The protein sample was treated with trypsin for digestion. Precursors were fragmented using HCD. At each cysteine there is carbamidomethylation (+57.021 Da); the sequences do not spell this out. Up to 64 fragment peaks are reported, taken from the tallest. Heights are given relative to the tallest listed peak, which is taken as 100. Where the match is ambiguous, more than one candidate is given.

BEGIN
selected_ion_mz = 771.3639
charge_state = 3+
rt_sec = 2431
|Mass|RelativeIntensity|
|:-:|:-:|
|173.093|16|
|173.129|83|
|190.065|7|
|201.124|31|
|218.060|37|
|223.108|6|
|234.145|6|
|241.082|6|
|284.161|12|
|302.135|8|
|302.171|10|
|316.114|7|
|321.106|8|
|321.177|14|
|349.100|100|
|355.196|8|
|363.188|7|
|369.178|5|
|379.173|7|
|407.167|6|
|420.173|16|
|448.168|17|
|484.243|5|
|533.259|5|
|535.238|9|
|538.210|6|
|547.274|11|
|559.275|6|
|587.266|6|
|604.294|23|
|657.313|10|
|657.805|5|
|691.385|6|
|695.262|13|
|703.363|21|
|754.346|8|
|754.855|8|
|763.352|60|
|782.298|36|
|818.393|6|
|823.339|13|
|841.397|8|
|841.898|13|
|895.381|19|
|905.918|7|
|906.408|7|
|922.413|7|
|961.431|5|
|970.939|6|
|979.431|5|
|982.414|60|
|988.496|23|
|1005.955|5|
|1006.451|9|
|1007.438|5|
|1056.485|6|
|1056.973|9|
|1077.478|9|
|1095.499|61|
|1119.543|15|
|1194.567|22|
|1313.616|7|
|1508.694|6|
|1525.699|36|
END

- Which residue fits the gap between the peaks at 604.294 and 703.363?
  Peak-to-peak difference 99.069; matches valine (V), residue mass 99.068.

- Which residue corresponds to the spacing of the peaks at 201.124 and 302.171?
  Observed difference: 101.047. Matching residue: threonine (T). Residue mass: 101.048.

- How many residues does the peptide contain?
  Length: 23 residues.

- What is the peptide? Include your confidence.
  TVTAEEGVPDGHMGLDVGPESSK
Est. probability: 99%

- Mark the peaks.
  TA internal = 173.09, a2 = 173.13, b2 = 201.12, y2 = 234.15, b3-H2O = 284.16, TAE internal = 302.14, b3 = 302.17, EEG internal = 316.11, y3 = 321.18, b4-H2O = 355.20, GVPD internal = 369.18, PDGH internal = 407.17, b5-H2O = 484.24, PDGHM internal = 538.21, y5 = 547.27, y6-NH3 = 587.27, y6 = 604.29, y13++ = 657.31, y7 = 703.36, y15-H2O++ = 754.35, y15-H2O++ 13C = 754.86, y15++ = 763.35, y8 = 818.39, y17++ = 841.40, y17++ 13C = 841.90, y18++ = 905.92, y19-H2O++ = 961.43, y10 = 988.50, y20++ = 1005.96, y20++ 13C = 1006.45, b11 = 1056.49, y11 = 1119.54, y13 = 1313.62, y15 = 1525.70

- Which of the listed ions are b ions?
  b2, b3 and b11.

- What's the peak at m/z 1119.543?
  m/z 1119.543 is labelled y11, which refers to the last 11 residues (MGLDVGPESSK), charge 1+.